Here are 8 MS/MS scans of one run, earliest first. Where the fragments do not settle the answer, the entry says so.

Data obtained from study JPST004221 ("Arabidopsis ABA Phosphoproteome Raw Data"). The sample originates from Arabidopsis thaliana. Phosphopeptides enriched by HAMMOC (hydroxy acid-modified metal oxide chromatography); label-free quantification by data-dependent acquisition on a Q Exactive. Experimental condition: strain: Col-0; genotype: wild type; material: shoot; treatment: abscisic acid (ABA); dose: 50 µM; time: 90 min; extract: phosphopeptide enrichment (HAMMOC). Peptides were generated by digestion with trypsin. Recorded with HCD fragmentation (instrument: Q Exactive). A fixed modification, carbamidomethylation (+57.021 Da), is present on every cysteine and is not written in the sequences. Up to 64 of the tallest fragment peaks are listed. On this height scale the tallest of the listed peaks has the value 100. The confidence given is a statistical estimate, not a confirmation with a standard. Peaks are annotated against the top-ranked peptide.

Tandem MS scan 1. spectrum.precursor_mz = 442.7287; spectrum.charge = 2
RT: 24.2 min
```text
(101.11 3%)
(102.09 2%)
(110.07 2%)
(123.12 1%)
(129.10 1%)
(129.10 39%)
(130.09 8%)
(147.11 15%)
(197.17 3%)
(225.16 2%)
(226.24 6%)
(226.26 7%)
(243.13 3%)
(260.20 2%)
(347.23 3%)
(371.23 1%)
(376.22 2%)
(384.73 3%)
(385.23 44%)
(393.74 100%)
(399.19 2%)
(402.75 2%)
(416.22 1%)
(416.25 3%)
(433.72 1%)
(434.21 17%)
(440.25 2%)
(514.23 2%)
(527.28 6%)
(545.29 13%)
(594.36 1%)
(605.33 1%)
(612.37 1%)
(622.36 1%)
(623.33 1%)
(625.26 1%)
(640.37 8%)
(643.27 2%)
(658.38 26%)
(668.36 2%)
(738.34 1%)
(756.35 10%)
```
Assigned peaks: 147.11 [y1]; 260.20 [y2]; 347.23 [y3]; 514.23 [y4]; 643.27 [y5]; 756.35 [y6]; 371.23 [b3]; 625.26 [b5]; 738.34 [b6]; 129.10 [y1-H2O]; 130.09 [y1-NH3]; 416.25 [y4-H3PO4]; 545.29 [y5-H3PO4]; 658.38 [y6-H3PO4]; 225.16 [b2-NH3]; 440.25 [b4-H3PO4]; 527.28 [b5-H3PO4]; 640.37 [b6-H3PO4]; 101.11 [a1]; 393.74 [prec-H3PO4^2]; 433.72 [prec-H2O^2]; 434.21 [prec-NH3^2]; 243.13 [int LE]
Possible identities:
- KLES(ph)SLK (0.98)
Calculated mass: 883.4416 Da
Backbone bonds with an ion: 6 of 6

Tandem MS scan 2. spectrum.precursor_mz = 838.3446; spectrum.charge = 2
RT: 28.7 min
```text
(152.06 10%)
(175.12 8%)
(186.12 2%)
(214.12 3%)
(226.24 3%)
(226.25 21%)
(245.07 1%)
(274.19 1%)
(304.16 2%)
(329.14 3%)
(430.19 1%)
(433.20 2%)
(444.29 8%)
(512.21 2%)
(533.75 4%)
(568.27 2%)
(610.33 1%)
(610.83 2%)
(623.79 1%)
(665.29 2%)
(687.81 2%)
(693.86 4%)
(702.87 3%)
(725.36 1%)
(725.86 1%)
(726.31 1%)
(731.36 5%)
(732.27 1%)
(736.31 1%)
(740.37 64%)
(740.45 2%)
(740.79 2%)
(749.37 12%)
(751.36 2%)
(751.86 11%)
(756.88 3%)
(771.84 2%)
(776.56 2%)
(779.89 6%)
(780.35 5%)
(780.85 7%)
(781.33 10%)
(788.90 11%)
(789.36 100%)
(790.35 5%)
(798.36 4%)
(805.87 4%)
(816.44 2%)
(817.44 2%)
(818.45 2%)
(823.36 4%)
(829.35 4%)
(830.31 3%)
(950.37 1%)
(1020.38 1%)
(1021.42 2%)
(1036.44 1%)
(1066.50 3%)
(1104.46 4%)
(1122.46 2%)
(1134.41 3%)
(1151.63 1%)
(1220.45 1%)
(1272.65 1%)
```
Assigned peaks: 175.12 [y1]; 274.19 [y2]; 444.29 [y4]; 726.31 [y6]; 1066.50 [y9]; 533.75 [y9^2]; 950.37 [b8]; 433.20 [y7-NH3^2]; 568.27 [y10-H3PO4^2]; 736.31 [y12-H2O^2]; 512.21 [b5-H3PO4]; 1134.41 [b10-H3PO4]; 789.36 [prec-H3PO4^2]; 829.35 [prec-H2O^2]
Possible identities:
- GEQQS(ph)PSRS(ph)DGLVR (0.85)
- something unlisted (0.15)
Calculated mass: 1674.6764 Da
Backbone bonds with an ion: 5 of 13

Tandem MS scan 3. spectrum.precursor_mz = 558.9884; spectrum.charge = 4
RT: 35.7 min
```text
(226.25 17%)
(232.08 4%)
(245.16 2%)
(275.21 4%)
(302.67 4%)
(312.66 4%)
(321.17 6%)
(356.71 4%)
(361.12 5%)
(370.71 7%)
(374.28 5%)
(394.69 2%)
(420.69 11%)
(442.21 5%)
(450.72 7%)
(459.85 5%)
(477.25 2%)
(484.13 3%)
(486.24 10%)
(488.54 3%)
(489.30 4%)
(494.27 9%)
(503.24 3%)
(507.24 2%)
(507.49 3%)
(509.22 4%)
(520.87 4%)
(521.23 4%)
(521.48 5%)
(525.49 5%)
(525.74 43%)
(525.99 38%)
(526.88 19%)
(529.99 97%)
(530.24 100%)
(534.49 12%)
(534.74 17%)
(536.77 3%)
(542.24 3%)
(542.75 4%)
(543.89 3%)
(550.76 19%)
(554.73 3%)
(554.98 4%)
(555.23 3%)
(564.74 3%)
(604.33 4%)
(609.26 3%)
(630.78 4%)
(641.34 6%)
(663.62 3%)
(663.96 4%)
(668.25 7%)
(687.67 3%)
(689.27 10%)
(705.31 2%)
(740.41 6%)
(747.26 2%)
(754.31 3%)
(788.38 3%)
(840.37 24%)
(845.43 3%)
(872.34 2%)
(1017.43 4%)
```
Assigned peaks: 275.21 [y2]; 374.28 [y3]; 489.30 [y4]; 245.16 [y4^2]; 604.33 [y5]; 302.67 [y5^2]; 747.26 [y12^2]; 494.27 [b4]; 641.34 [b5]; 321.17 [b5^2]; 740.41 [b6]; 370.71 [b6^2]; 450.72 [b7^2]; 486.24 [b8^2]; 550.76 [b9^2]; 630.78 [b10^2]; 788.38 [y7-H3PO4]; 394.69 [y7-H3PO4^2]; 477.25 [b4-NH3]; 312.66 [b5-NH3^2]; 442.21 [b7-NH3^2]; 542.24 [b9-NH3^2]; 534.49 [prec-H3PO4^4]; 554.73 [prec-NH3^4]; 361.12 [int CAE]; 534.74 [prec-H3PO4^4+i]; 554.98 [prec-NH3^4+i]; 555.23 [prec-NH3^4+2i]
Possible identities:
- KLDHFVCAECSS(ph)DDDVKK (0.90)
- KLDHFVCAECS(ph)SDDDVKK (0.10)
Calculated mass: 2231.9228 Da
Backbone bonds with an ion: 11 of 17

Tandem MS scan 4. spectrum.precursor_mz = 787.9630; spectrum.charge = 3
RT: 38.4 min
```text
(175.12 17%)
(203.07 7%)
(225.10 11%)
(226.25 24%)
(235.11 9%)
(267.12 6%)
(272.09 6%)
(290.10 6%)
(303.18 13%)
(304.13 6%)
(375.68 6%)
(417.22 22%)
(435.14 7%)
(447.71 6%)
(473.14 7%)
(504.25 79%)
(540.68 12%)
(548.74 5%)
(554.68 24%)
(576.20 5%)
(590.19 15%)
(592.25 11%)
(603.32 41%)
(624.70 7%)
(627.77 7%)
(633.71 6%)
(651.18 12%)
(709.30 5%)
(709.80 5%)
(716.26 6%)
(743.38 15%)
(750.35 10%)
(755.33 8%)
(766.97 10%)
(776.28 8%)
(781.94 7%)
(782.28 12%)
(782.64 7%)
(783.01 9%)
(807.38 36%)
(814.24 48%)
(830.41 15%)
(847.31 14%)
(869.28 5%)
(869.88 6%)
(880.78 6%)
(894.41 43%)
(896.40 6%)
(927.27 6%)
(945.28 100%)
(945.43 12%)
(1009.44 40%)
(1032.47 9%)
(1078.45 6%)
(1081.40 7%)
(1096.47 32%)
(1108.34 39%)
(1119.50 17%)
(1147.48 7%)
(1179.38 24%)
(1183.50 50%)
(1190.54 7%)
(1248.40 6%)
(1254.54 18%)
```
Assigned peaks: 175.12 [y1]; 303.18 [y2]; 417.22 [y3]; 504.25 [y4]; 603.32 [y5]; 750.35 [y6]; 375.68 [y6^2]; 807.38 [y7]; 894.41 [y8]; 447.71 [y8^2]; 1009.44 [y9]; 1096.47 [y10]; 548.74 [y10^2]; 1183.50 [y11]; 592.25 [y11^2]; 1254.54 [y12]; 627.77 [y12^2]; 709.30 [y13^2]; 225.10 [b2]; 651.18 [b6]; 814.24 [b7]; 945.28 [b8]; 473.14 [b8^2]; 1108.34 [b9]; 554.68 [b9^2]; 1179.38 [b10]; 590.19 [b10^2]; 633.71 [b11^2]; 743.38 [y7-CH4SO]; 830.41 [y8-CH4SO]; 1032.47 [y10-CH4SO]; 1078.45 [y10-H2O]; 1119.50 [y11-CH4SO]; 1190.54 [y12-CH4SO]; 716.26 [b7-H3PO4]; 847.31 [b8-H3PO4]; 927.27 [b8-H2O]; 1081.40 [b10-H3PO4]; 1248.40 [b11-H2O]; 624.70 [b11-H2O^2]; 782.28 [prec-NH3^3]; 203.07 [int SD]; 235.11 [int YA]; 272.09 [int SSD-H2O]; 290.10 [int SSD]; 709.80 [y13^2+i]
Possible identities:
- SHS(ph)GSDYMYASSDSGM(ox)VSNQR (0.60)
- SHSGS(ph)DYMYASSDSGM(ox)VSNQR (0.35)

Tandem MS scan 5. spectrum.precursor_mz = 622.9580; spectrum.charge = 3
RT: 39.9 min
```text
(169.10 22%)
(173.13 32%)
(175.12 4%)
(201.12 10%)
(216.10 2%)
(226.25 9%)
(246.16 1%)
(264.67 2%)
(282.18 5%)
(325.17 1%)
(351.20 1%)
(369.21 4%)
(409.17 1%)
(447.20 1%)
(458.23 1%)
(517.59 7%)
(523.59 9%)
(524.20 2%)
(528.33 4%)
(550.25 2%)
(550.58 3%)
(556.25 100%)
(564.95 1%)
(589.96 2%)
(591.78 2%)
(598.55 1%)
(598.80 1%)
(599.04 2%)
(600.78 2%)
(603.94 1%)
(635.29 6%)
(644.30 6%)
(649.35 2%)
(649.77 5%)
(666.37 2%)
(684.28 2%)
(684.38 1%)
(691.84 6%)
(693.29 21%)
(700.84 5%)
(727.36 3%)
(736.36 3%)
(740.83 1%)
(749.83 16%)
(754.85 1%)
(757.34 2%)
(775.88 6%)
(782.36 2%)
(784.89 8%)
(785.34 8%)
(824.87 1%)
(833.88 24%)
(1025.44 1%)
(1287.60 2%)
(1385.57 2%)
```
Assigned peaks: 175.12 [y1]; 528.33 [y4]; 264.67 [y4^2]; 782.36 [y6]; 1025.44 [y8]; 649.77 [y11^2]; 1385.57 [y12]; 693.29 [y12^2]; 749.83 [y13^2]; 833.88 [y15^2]; 556.25 [y15^3]; 201.12 [b2]; 369.21 [b4]; 684.38 [y6-H3PO4]; 447.20 [y7-NH3^2]; 600.78 [y11-H3PO4^2]; 1287.60 [y12-H3PO4]; 644.30 [y12-H3PO4^2]; 684.28 [y12-H2O^2]; 700.84 [y13-H3PO4^2]; 740.83 [y13-H2O^2]; 736.36 [y14-H3PO4^2]; 784.89 [y15-H3PO4^2]; 824.87 [y15-H2O^2]; 351.20 [b4-H2O]; 173.13 [a2]; 169.10 [int PA]; 216.10 [int QS]; 282.18 [int LPA]
Possible identities:
- SLPAISGSEDQSS(ph)PQKR (0.80)
- SLPAISGSEDQS(ph)SPQKR (0.15)

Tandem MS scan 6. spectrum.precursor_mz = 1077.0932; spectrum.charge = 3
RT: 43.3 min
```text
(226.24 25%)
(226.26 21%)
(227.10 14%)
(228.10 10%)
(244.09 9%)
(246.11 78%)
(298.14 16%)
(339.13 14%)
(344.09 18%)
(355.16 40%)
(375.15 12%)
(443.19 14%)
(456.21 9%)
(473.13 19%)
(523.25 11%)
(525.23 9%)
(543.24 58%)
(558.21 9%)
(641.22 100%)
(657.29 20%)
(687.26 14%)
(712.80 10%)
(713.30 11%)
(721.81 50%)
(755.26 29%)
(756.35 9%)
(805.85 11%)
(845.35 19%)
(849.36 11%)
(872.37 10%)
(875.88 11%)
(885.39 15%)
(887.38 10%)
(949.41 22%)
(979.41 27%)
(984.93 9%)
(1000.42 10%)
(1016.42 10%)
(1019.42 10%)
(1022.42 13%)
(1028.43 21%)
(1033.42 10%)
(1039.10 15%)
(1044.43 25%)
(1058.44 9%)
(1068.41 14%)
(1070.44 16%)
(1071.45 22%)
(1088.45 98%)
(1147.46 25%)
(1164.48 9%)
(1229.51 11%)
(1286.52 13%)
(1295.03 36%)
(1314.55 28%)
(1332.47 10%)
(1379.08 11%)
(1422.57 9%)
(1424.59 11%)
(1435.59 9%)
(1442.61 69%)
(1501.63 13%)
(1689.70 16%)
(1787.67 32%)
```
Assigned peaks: 344.09 [y3]; 473.13 [y4]; 641.22 [y6]; 755.26 [y7]; 1332.47 [y12]; 1787.67 [y17]; 244.09 [b3]; 443.19 [b5]; 558.21 [b6]; 687.26 [b7]; 872.37 [b9]; 1088.45 [b11]; 1314.55 [b13]; 1442.61 [b14]; 721.81 [b14^2]; 805.85 [b16^2]; 849.36 [b17^2]; 949.41 [b19^2]; 984.93 [b20^2]; 1058.44 [b21^2]; 1295.03 [b25^2]; 1379.08 [b27^2]; 246.11 [y3-H3PO4]; 375.15 [y4-H3PO4]; 543.24 [y6-H3PO4]; 657.29 [y7-H3PO4]; 887.38 [y9-H3PO4]; 1016.42 [y10-H3PO4]; 1689.70 [y17-H3PO4]; 1070.44 [b11-H2O]; 1424.59 [b14-H2O]; 712.80 [b14-H2O^2]; 875.88 [b18-H2O^2]; 1164.48 [b23-H2O^2]; 1286.52 [b25-NH3^2]; 1044.43 [prec-H3PO4^3]; 227.10 [int EP]; 298.14 [int PAE]; 355.16 [int PEQ]; 456.21 [int PASAE]; 523.25 [int PEQPA]; 713.30 [b14-H2O^2+i]
Possible identities:
- GGEQADEGKSEPEQPASAEAM(ox)ETENPAEGST(ph) (0.85)
- GGEQADEGKSEPEQPASAEAM(ox)ETENPAEGS(ph)T (0.10)
Calculated mass: 3228.2562 Da
Backbone bonds with an ion: 17 of 30

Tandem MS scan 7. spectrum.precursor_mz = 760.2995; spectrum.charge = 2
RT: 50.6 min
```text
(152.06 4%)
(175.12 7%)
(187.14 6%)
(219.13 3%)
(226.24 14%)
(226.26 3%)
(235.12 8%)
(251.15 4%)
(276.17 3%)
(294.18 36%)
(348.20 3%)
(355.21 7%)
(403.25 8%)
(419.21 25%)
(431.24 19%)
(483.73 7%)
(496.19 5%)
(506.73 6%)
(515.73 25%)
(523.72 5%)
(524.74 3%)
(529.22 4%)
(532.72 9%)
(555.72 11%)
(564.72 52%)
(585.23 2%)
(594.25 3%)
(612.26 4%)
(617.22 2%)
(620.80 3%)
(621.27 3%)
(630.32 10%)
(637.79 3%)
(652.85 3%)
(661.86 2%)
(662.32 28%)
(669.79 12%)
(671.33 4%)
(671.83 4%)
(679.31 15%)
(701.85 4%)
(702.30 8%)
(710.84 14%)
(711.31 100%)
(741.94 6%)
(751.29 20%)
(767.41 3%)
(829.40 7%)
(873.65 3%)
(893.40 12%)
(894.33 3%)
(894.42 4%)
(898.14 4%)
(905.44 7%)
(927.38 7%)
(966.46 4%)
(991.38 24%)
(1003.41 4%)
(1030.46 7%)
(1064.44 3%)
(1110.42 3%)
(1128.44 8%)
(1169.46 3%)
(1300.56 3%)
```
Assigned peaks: 175.12 [y1]; 419.21 [y3]; 894.33 [y6]; 991.38 [y7]; 496.19 [y7^2]; 1128.44 [y8]; 564.72 [y8^2]; 621.27 [y9^2]; 669.79 [y10^2]; 529.22 [b4]; 355.21 [y3-CH4SO]; 893.40 [y7-H3PO4]; 927.38 [y7-CH4SO]; 1030.46 [y8-H3PO4]; 1064.44 [y8-CH4SO]; 1110.42 [y8-H2O]; 515.73 [y8-H3PO4^2]; 532.72 [y8-CH4SO^2]; 555.72 [y8-H2O^2]; 612.26 [y9-H2O^2]; 620.80 [y10-H3PO4^2]; 637.79 [y10-CH4SO^2]; 294.18 [b3-H3PO4]; 431.24 [b4-H3PO4]; 1003.41 [b8-H3PO4]; 711.31 [prec-H3PO4^2]; 751.29 [prec-H2O^2]; 235.12 [int HP]; 251.15 [int LH]; 348.20 [int PLH]
Possible identities:
- T(ph)PLHPYMT(ph)PM(ox)R (0.99)
Calculated mass: 1518.5802 Da
Backbone bonds with an ion: 7 of 10

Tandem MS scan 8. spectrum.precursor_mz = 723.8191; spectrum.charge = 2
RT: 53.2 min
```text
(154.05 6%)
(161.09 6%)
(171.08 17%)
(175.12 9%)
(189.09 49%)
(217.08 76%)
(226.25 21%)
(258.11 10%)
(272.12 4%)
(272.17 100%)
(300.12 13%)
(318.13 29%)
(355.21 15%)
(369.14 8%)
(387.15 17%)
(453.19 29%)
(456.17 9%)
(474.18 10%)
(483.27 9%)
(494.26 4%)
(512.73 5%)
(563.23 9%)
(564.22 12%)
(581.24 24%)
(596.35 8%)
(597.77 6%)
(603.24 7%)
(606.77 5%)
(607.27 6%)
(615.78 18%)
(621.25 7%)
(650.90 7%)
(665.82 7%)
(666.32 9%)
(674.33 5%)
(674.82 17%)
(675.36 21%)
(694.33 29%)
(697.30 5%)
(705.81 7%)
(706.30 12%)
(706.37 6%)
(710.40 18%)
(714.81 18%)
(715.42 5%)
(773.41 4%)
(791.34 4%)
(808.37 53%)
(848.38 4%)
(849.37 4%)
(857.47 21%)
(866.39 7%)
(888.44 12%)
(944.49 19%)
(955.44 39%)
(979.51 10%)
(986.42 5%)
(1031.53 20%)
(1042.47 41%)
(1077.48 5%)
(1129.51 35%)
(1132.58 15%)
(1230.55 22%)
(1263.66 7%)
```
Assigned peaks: 175.12 [y1]; 272.17 [y2]; 453.19 [y3]; 581.24 [y4]; 694.33 [y5]; 808.37 [y6]; 955.44 [y7]; 1042.47 [y8]; 1129.51 [y9]; 1230.55 [y10]; 615.78 [y10^2]; 217.08 [b2]; 318.13 [b3]; 866.39 [b8]; 355.21 [y3-H3PO4]; 483.27 [y4-H3PO4]; 563.23 [y4-H2O]; 564.22 [y4-NH3]; 596.35 [y5-H3PO4]; 710.40 [y6-H3PO4]; 791.34 [y6-NH3]; 857.47 [y7-H3PO4]; 944.49 [y8-H3PO4]; 512.73 [y8-H2O^2]; 1031.53 [y9-H3PO4]; 1132.58 [y10-H3PO4]; 606.77 [y10-H2O^2]; 607.27 [y10-NH3^2]; 300.12 [b3-H2O]; 387.15 [b4-H2O]; 474.18 [b5-H2O]; 621.25 [b6-H2O]; 848.38 [b8-H2O]; 849.37 [b8-NH3]; 1077.48 [b10-H3PO4]; 189.09 [a2]; 674.82 [prec-H3PO4^2]; 714.81 [prec-H2O^2]
Possible identities:
- SETSSFNLQT(ph)PR (0.99)
Calculated mass: 1445.6188 Da
Backbone bonds with an ion: 10 of 11